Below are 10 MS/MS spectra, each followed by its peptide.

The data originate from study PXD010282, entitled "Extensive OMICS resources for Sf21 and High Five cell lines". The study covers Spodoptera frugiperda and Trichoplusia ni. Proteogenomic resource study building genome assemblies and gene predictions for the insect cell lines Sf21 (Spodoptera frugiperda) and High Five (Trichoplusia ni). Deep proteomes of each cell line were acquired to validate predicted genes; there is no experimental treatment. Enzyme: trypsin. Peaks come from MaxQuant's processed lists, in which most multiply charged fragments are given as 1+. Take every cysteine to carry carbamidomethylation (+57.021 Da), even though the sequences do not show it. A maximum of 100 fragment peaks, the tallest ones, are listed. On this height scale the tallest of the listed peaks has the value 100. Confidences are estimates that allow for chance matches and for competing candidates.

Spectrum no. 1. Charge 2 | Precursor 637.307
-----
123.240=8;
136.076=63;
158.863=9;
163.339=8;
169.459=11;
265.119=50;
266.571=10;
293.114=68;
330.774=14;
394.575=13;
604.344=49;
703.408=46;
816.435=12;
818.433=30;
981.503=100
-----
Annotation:
604.34 y_5
703.41 y_6
818.43 y_7
981.50 y_8
293.11 b_2
265.12 a_2
136.08 imm. Y
Likeliest peptide: YEYDVTEARK
Chance of being right: 90%

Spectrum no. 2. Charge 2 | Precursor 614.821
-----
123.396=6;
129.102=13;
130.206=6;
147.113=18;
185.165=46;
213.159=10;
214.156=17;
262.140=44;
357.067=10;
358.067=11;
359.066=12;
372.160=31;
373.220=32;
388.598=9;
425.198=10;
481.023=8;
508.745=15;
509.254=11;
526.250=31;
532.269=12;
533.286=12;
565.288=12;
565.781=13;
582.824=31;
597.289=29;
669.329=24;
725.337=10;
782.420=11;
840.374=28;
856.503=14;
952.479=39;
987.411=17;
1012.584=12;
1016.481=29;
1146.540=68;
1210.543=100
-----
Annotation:
147.11 y_1
532.27 y_4
669.33 y_5
782.42 y_6
1016.48 y_8
508.75 y_8^2
565.29 y_9^2
213.16 b_2
129.10 y_1-H2O
952.48 y_8-CH4SO
533.29 y_9-CH4SO^2
185.17 a_2
582.82 parent-CH4SO^2
Likeliest peptide: VLSM(+15.99)LHEQQK
Chance of being right: 99%

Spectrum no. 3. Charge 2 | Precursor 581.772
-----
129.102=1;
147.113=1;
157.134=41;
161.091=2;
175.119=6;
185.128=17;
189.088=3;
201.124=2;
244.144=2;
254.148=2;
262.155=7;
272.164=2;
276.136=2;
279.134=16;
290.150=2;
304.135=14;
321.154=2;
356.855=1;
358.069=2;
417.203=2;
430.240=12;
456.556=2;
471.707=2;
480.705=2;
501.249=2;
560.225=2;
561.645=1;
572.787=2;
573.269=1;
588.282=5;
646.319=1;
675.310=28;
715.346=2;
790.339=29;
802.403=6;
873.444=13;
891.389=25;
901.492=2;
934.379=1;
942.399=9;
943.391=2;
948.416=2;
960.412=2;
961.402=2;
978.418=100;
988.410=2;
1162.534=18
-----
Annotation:
175.12 y_1
501.25 y_3
588.28 y_4
675.31 y_5
790.34 y_6
891.39 y_7
978.42 y_8
185.13 b_2
272.16 b_3
988.41 b_9
321.15 y_2-NH3
960.41 y_8-H2O
961.40 y_8-NH3
480.71 y_8-H2O^2
254.15 b_3-H2O
157.13 a_2
573.27 parent-NH3^2
1162.53 parent
161.09 internal ST-CO
189.09 internal ST
201.12 internal LS
Likeliest peptide: ALSTDSSYYR
Chance of being right: 99%

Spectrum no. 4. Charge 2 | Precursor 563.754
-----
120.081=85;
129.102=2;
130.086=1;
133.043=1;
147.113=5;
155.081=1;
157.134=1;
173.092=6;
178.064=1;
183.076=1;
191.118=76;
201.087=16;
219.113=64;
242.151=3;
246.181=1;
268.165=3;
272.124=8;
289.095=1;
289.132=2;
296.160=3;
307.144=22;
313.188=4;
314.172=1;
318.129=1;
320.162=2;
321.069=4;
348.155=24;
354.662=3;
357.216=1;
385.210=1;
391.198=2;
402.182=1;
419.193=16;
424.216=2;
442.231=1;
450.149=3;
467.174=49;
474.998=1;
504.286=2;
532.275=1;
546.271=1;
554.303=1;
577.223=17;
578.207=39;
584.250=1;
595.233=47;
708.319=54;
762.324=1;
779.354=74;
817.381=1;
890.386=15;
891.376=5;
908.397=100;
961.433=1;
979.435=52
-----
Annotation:
147.11 y_1
307.14 y_2
467.17 y_3
595.23 y_4
708.32 y_5
354.66 y_5^2
779.35 y_6
908.40 y_7
979.44 y_8
219.11 b_2
348.16 b_3
419.19 b_4
532.28 b_5
129.10 y_1-H2O
130.09 y_1-NH3
289.13 y_2-H2O
450.15 y_3-NH3
577.22 y_4-H2O
578.21 y_4-NH3
762.32 y_6-NH3
890.39 y_7-H2O
891.38 y_7-NH3
191.12 a_2
320.16 a_3
391.20 a_4
173.09 internal AE-CO
183.08 internal AE-H2O
201.09 internal AE
242.15 internal IQ
272.12 internal AEA
289.10 internal QC
296.16 internal EAI-H2O
313.19 internal AIQ
314.17 internal EAI
321.07 internal CC
385.21 internal AEAI
402.18 internal IQC
442.23 internal EAIQ
120.08 imm. F
133.04 imm. C(cam)
Likeliest peptide: FAEAIQCCK
Chance of being right: 99%

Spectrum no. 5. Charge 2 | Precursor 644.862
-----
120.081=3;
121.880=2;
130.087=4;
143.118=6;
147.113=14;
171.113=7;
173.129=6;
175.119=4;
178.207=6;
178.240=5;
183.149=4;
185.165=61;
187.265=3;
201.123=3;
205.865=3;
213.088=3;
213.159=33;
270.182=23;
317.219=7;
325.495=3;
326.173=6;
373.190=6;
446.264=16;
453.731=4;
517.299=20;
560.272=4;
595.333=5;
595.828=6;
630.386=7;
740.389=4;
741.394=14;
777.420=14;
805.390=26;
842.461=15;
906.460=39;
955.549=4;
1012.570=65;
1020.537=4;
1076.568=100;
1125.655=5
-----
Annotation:
147.11 y_1
317.22 y_3
446.26 y_4
517.30 y_5
630.39 y_6
777.42 y_7
906.46 y_8
453.73 y_8^2
1076.57 y_10
595.33 y_11^2
213.16 b_2
270.18 b_3
130.09 y_1-NH3
842.46 y_8-CH4SO
955.55 y_9-CH4SO
1012.57 y_10-CH4SO
1125.66 y_11-CH4SO
185.17 a_2
143.12 internal LG-CO
171.11 internal LG
Likeliest peptide: VLGLEM(+15.99)IAEAVK
Chance of being right: 99%

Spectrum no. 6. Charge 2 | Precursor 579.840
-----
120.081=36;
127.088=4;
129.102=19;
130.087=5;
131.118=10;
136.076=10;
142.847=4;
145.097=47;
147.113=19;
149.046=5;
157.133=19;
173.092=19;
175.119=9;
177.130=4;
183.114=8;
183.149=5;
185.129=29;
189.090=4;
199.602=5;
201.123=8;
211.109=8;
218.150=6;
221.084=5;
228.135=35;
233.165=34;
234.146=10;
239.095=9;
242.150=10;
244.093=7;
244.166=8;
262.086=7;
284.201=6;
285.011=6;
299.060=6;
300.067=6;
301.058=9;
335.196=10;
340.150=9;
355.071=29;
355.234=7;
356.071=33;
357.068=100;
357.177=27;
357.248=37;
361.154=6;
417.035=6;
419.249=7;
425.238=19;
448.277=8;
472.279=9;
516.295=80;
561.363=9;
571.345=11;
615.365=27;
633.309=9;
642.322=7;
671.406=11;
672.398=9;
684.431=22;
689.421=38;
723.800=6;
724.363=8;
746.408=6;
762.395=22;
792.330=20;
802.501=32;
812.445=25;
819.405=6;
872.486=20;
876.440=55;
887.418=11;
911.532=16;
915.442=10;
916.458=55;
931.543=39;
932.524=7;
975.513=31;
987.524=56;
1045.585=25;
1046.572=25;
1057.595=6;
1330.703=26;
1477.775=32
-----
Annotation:
147.11 y_1
234.15 y_2
335.20 y_3
448.28 y_4
561.36 y_5
689.42 y_6
802.50 y_7
931.54 y_8
1045.59 y_9
228.14 b_2
357.18 b_3
129.10 y_1-H2O
130.09 y_1-NH3
671.41 y_6-H2O
672.40 y_6-NH3
211.11 b_2-NH3
340.15 b_3-NH3
Likeliest peptide: LNEIQLLTSK
Chance of being right: 99%

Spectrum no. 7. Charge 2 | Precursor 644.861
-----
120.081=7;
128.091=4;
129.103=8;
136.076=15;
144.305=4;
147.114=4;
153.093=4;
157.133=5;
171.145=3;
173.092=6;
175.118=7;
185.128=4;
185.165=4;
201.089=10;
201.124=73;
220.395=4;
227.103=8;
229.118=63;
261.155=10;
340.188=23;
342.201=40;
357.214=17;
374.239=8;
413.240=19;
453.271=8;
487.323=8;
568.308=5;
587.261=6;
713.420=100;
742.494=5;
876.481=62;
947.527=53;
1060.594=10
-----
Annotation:
147.11 y_1
261.16 y_2
374.24 y_3
487.32 y_4
713.42 y_6
357.21 y_6^2
876.48 y_7
947.53 y_8
1060.59 y_9
229.12 b_2
342.20 b_3
413.24 b_4
129.10 y_1-H2O
201.12 a_2
157.13 internal LA-CO
185.13 internal LA
227.10 internal PE
340.19 internal PEI
453.27 internal PEIL
136.08 imm. Y
Likeliest peptide: DLLAYPEILNK
Chance of being right: 99%

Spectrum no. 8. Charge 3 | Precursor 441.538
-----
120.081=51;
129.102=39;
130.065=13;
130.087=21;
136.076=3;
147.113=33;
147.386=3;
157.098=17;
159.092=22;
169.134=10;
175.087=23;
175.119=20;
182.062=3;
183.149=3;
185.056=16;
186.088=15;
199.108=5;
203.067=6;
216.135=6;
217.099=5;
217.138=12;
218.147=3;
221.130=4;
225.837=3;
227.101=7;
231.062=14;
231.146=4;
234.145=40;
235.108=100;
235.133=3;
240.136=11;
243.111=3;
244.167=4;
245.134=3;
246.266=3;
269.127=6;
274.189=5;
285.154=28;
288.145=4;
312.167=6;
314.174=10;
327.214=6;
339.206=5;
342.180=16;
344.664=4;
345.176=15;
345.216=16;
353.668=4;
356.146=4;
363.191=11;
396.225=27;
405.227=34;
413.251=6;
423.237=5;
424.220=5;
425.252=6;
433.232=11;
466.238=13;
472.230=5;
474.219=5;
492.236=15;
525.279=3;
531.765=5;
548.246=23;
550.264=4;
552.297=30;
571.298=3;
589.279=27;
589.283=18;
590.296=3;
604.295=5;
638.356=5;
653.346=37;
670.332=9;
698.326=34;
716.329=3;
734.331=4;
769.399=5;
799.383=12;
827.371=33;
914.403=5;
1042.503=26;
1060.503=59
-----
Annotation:
147.11 y_1
234.15 y_2
363.19 y_3
492.24 y_4
589.28 y_5
466.24 y_7^2
1060.50 y_8
604.30 y_9^2
548.25 b_4
734.33 b_5
129.10 y_1-H2O
130.09 y_1-NH3
216.14 y_2-H2O
345.18 y_3-H2O
474.22 y_4-H2O
1042.50 y_8-H2O
716.33 b_5-H2O
235.11 a_2
199.11 internal PE-CO
227.10 internal PE
356.15 internal PEE
472.23 internal ERW
120.08 imm. F
159.09 imm. W
Likeliest peptide: DFERWPEESK
Chance of being right: 99%

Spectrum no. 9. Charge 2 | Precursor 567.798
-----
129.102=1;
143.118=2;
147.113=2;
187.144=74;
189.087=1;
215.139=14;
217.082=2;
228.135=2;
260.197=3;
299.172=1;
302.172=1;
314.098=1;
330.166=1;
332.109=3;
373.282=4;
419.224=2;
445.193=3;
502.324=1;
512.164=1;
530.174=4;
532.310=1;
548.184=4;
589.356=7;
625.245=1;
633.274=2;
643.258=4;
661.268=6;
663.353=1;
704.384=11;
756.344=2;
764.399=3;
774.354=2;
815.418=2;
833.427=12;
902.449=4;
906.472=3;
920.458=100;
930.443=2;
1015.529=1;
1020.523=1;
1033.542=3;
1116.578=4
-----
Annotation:
147.11 y_1
260.20 y_2
373.28 y_3
502.32 y_4
589.36 y_5
704.38 y_6
833.43 y_7
920.46 y_8
1033.54 y_9
215.14 b_2
302.17 b_3
633.27 b_6
129.10 y_1-H2O
815.42 y_7-H2O
902.45 y_8-H2O
1015.53 y_9-H2O
187.14 a_2
189.09 internal SE-CO
217.08 internal SE
314.10 internal SED-H2O
330.17 internal LSE
332.11 internal SED
445.19 internal LSED
Likeliest peptide: TLSEDSELLK
Chance of being right: 99%

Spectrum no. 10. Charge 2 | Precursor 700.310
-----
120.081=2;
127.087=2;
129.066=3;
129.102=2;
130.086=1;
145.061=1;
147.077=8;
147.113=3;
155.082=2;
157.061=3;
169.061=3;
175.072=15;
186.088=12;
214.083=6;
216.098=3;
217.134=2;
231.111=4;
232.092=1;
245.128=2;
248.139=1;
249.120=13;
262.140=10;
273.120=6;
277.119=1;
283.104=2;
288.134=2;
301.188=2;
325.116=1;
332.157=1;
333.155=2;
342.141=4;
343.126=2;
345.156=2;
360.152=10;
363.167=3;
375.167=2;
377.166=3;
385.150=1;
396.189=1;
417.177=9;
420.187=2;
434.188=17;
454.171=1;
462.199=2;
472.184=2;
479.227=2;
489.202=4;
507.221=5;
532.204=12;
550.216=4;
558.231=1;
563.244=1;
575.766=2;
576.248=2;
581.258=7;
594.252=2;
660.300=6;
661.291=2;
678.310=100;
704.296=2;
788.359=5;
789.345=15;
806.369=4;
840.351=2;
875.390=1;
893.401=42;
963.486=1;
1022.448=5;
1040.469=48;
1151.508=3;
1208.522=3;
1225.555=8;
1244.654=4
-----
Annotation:
147.11 y_1
262.14 y_2
377.17 y_3
434.19 y_4
581.26 y_5
678.31 y_6
806.37 y_7
893.40 y_8
1040.47 y_9
1225.56 y_11
175.07 b_2
232.09 b_3
360.15 b_4
507.22 b_5
594.25 b_6
129.10 y_1-H2O
130.09 y_1-NH3
563.24 y_5-H2O
660.30 y_6-H2O
788.36 y_7-H2O
789.35 y_7-NH3
875.39 y_8-H2O
1151.51 y_10-NH3
575.77 y_10-H2O^2
1208.52 y_11-NH3
157.06 b_2-H2O
214.08 b_3-H2O
342.14 b_4-H2O
343.13 b_4-NH3
704.30 b_7-H2O
147.08 a_2
332.16 a_4
479.23 a_5
145.06 internal SG
186.09 internal GQ
216.10 internal SQ
217.13 internal PF-CO
245.13 internal PF
273.12 internal SGQ
333.16 internal GQF
345.16 internal QFS-H2O
363.17 internal QFS
417.18 internal PFGD
420.19 internal SGQF
532.20 internal PFGDD
120.08 imm. F
Likeliest peptide: SSGQFSQPFGDDK
Chance of being right: 99%